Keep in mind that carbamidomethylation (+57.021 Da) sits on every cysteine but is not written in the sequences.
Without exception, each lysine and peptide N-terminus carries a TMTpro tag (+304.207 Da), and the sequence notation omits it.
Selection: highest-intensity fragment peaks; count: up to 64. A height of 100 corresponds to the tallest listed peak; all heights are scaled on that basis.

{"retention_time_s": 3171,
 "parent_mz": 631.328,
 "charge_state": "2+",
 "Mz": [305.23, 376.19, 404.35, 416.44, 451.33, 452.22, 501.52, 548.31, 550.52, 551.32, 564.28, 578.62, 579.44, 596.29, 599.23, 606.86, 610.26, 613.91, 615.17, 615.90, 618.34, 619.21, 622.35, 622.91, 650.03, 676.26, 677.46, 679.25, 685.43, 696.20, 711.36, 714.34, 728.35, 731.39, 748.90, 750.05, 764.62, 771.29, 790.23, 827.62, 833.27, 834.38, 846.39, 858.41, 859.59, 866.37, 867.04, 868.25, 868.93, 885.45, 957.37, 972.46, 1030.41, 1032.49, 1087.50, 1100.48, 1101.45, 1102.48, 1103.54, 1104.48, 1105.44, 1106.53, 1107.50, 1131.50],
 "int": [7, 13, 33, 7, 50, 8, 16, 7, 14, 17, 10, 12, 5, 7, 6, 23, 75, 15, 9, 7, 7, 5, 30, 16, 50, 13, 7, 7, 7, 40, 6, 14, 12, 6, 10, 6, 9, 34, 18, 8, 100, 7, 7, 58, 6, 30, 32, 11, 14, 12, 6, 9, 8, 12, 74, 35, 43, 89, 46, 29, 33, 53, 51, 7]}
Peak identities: {"548.31": "y(5)", "711.36": "y(6) +Y", "858.41": "y(7) +F", "404.35": "b(1) +V", "551.32": "b(2) +F", "714.34": "b(3) +Y", "771.29": "b(4) +G", "885.45": "b(5) +N", "972.46": "b(6) +S", "1087.50": "b(7) +D", "376.19": "a(1)", "622.35": "precursor-H2O^2", "859.59": "y(7)+i"}
Suggested sequence: VFYGNSDR, probability 0.99
Modifications: only the fixed ones
Theoretical neutral mass: 1260.6423 Da
Bonds covered: 7 of 7
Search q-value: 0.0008
Protein match: Retinoschisin (Rs1, Q9Z1L4)
Order not fixed by the main ion series: none

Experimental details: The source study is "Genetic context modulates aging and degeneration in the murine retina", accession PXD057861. In terms of species, the sample is from Mus musculus. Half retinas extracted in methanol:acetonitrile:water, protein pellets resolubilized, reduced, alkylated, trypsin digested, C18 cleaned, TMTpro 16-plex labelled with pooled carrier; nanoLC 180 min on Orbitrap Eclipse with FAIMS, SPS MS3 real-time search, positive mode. Sample conditions: material: retina; mixed conditions: nine mouse strains at 4, 12 and 18 months, both sexes, plus pooled carrier channel. The protease used was trypsin. Peptides were fragmented with CID and the spectra were recorded on Orbitrap Eclipse. Low-resolution MS/MS; allow 0.5 m/z on fragment masses.